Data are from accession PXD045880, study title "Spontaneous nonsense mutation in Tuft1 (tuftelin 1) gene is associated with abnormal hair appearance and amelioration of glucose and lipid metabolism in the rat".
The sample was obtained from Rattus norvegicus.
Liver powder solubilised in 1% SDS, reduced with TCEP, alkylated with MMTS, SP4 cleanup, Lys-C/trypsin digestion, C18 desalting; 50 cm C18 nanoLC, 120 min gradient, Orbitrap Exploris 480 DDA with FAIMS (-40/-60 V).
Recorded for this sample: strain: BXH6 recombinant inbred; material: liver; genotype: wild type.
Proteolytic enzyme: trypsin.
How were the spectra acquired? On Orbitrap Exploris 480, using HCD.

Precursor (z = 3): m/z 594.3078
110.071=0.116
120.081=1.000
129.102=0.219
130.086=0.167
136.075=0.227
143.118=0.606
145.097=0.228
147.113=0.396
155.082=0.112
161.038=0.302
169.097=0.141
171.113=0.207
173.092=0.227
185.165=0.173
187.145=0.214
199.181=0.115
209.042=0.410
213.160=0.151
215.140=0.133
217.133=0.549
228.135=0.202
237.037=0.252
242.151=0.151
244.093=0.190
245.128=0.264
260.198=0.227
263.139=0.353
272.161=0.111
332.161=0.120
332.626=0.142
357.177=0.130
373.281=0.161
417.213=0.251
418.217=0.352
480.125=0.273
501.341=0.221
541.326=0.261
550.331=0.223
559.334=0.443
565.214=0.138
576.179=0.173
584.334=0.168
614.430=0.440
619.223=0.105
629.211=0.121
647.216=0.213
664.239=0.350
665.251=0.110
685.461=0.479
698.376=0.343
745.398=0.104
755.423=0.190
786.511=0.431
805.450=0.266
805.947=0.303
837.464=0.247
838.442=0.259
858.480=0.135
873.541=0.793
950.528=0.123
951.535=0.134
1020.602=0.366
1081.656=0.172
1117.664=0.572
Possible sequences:
1. SC[+45.9877]ENLAPFSTALQLLK (very strong)
Mods: methylthio (MMTS) blocking on C2; Monoisotopic mass: 1779.8899 Da; Share of listed intensity explained: 63%; Order not fixed by the main ion series: S1-C2, E3-N4, L5-A6
Fragment annotation:
m/z 120.081: F immonium
m/z 129.102: y1-H2O
m/z 130.086: y1-NH3
m/z 145.097: internal-TA-CO
m/z 147.113: y1
m/z 155.082: internal-TA-H2O
m/z 169.097: internal-AP
m/z 173.092: internal-TA
m/z 187.145: y3(2+)
m/z 209.042: a2
m/z 217.133: internal-PF-CO
m/z 228.135: internal-NL
m/z 237.037: b2
m/z 242.151: internal-LQ
m/z 244.093: internal-EN
m/z 245.128: internal-PF
m/z 260.198: y2
m/z 332.161: internal-PFS
m/z 357.177: internal-ENL
m/z 373.281: y3
m/z 480.125: b4
m/z 501.341: y4
m/z 550.331: y10-H2O(2+)
m/z 559.334: y10(2+)
m/z 576.179: b5-NH3
m/z 614.430: y5
m/z 647.216: b6-NH3
m/z 664.239: b6
m/z 685.461: y6
m/z 786.511: y7
m/z 838.442: y15-H2O(2+)
m/z 873.541: y8
m/z 1020.602: y9
m/z 1117.664: y10